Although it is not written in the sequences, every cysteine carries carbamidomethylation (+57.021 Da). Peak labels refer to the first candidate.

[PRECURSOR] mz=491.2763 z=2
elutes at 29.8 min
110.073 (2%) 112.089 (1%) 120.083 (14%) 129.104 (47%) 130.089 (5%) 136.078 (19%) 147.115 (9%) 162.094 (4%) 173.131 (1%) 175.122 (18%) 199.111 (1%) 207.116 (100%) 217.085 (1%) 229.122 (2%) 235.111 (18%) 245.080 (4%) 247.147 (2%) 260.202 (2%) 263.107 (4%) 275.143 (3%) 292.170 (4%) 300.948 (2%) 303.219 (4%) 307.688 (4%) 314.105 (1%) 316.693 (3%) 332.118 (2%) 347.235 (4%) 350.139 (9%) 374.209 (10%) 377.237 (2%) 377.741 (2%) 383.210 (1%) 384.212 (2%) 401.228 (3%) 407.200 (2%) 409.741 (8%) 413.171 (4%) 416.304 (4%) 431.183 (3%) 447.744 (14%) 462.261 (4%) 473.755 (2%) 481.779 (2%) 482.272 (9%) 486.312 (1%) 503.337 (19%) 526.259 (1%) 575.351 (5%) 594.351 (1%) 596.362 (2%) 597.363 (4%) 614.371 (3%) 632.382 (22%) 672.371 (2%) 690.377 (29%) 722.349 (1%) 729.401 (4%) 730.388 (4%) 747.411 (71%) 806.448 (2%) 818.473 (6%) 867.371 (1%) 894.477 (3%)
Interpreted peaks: y1-H2O 129.104, y6 690.377, imm. Y 136.078, precursor-H2O++ 482.272, y1 147.115, y7++ 409.741, y7 818.473, y1-NH3 130.089, y5 575.351, y3 347.235, b2 292.170, y4 462.261, y7-NH3++ 401.228, b2-NH3 275.143, y2 260.202, b3 407.200, y6-H2O 672.371, b6 722.349
Suggested sequence: YKDIDSIK (low, 55%) or YKDLDSIK (very low, 30%)
These differ only by I and L, which have the same mass.
Probable co-eluting peptide: SFDESLKR (2+), giving y1 175.122, b2 235.111, y2 303.219, b3 350.139, y3 416.304, y4 503.337, y5 632.382, y6 747.411, y7 894.477

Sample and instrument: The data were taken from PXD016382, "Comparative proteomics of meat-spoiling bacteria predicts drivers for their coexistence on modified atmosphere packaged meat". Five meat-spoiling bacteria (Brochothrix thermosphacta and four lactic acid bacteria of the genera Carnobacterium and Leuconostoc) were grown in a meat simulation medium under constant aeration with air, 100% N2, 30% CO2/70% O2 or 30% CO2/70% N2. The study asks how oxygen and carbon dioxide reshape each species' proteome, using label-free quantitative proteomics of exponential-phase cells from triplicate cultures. Experimental condition: material: bacterial cells; medium: meat simulation medium; time: exponential growth phase. Protease used: trypsin. The instrument was Q Exactive HF-X, and the fragmentation method was HCD.